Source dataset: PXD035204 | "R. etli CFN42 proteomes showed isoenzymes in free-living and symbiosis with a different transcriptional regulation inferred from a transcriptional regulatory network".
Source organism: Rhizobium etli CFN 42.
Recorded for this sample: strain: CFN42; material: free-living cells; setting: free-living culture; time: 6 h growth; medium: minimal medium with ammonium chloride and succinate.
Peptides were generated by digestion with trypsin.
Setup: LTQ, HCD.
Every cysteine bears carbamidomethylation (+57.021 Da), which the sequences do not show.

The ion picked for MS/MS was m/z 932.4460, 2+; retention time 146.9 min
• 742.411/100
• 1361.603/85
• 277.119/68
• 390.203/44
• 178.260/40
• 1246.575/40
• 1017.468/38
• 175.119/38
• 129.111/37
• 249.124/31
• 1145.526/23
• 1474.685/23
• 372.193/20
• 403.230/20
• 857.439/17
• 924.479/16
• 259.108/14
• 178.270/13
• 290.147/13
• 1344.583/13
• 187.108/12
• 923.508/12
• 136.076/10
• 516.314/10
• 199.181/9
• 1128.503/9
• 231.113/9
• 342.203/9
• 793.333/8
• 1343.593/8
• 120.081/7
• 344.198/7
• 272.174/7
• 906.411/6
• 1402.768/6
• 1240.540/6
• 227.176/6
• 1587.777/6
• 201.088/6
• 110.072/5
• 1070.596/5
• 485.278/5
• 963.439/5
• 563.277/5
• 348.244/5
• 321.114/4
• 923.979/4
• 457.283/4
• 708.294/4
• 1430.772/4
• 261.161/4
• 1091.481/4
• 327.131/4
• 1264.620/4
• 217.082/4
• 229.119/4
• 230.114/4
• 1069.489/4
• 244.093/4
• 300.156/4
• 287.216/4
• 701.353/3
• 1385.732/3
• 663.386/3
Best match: EFLIDTQCDPEIIDR, 0.99
Molecular formula: C80H126N20O29S
Theoretical neutral mass: 1862.8720 Da
Share of listed intensity explained: 71%
Bond coverage: 12 of 14
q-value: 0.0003
Species: Rhizobium etli
Neutral mass: 1862.877 Da
Fragment assignments: F immonium = 120.081, y1+ = 175.119, internal LI-CO = 199.181, internal DT = 217.082, internal LI = 227.176, internal ID = 229.119, internal TQ = 230.114, a2+ = 249.124, b2-H2O+ = 259.108, internal FL = 261.161, b2+ = 277.119, y2+ = 290.147, internal LID = 342.203, b3-H2O+ = 372.193, b3+ = 390.203, y3+ = 403.230, b4-H2O+ = 485.278, y4+ = 516.314, b6-H2O+ = 701.353, y6+ = 742.411, y7+ = 857.439, y8+ = 1017.468, y9-NH3+ = 1128.503, y9+ = 1145.526, y10+ = 1246.575, y11-H2O+ = 1343.593, y11-NH3+ = 1344.583, y11+ = 1361.603, y12+ = 1474.685, y13+ = 1587.777